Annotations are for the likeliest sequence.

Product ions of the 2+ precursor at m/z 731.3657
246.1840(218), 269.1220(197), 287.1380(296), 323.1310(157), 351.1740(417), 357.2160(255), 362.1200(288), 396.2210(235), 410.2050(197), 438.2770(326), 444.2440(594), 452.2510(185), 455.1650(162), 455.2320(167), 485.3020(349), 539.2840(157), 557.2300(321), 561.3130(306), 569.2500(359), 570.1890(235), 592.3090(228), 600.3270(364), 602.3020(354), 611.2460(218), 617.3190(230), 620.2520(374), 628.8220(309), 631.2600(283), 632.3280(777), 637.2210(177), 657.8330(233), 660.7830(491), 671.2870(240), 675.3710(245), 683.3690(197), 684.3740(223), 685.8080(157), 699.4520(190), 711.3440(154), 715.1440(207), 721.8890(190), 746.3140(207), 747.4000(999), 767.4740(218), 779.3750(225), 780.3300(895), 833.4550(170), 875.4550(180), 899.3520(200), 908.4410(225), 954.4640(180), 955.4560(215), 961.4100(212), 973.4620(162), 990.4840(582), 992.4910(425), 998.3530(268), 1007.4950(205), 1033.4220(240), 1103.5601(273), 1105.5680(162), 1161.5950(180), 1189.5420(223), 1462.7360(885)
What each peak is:
y2: 246.1840
y5: 485.3020
y6: 600.3270
y7: 747.4000
y8: 875.4550
y9: 990.4840
y10: 1103.5601
y9-NH3: 973.4620
y13-H2O++: 657.8330
b6-H2O: 569.2500
Peptide call: EAGTLDQFDPAAVK (prob. 99%)
PTMs: none
Molecular formula: C64H100N16O23
Matched intensity: 20%
Observed mass: 1460.717 Da
Peptide ends: one end was not made by the enzyme
Order not fixed by the main ion series: E1-T4, P10-A12, V13-K14

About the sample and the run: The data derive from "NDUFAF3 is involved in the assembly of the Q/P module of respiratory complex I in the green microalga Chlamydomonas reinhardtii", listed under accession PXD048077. Biological source: Chlamydomonas reinhardtii. Protein digestion was performed with trypsin. Spectrometer: Q Exactive.